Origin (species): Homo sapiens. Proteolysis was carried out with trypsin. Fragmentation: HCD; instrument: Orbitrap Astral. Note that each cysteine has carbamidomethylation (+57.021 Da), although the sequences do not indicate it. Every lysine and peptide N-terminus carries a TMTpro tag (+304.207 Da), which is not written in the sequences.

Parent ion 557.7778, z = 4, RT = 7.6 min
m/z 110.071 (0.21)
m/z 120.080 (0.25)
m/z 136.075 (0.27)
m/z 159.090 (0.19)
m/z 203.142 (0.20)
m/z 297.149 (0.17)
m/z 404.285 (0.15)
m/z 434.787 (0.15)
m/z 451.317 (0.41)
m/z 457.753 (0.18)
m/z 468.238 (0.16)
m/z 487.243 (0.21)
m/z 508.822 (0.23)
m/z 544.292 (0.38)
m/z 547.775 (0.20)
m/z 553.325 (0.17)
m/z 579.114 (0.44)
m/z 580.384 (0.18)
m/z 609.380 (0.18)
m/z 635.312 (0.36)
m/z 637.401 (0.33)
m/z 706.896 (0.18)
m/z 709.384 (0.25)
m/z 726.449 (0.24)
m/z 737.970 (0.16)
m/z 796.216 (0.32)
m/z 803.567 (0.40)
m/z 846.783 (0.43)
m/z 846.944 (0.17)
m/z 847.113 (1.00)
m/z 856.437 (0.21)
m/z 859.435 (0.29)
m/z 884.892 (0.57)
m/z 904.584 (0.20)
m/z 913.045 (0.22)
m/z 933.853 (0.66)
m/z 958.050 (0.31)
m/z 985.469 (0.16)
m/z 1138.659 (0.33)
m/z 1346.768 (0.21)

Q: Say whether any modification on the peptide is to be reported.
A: The answer is no.

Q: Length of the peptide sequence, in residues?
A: Number of residues: 13.

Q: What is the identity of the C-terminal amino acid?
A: Lysine (K).

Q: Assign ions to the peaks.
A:
451.317,y(1) +K
637.401,y(2) +W
457.753,y(4)++ +NY
553.325,b(2) +TF
856.437,b(5) +SSE
985.469,b(6) +E
709.384,b(4)-H2O
120.080,immonium F
136.075,immonium Y
159.090,immonium W

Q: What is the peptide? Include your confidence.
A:
1. TFSSEEEEANYWK | 0.99